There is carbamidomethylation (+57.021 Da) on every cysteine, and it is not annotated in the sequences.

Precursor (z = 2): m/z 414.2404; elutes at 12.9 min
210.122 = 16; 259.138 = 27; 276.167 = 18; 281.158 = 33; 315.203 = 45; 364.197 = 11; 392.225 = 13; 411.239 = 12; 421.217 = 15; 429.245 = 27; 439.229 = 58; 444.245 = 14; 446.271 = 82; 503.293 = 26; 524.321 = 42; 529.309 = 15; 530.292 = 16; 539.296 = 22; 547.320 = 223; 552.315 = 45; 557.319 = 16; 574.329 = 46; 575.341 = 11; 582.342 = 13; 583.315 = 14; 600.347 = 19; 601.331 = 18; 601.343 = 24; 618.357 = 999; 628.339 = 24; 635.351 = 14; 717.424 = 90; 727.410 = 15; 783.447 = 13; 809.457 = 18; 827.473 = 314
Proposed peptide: no confident match
Observed mass: 826.466 Da

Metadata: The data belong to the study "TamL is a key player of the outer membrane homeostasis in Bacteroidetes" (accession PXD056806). Organism(s): Flavobacterium johnsoniae. Experimental condition: medium: CYE medium. Digestion of the proteins employed trypsin. Run on timsTOF Pro.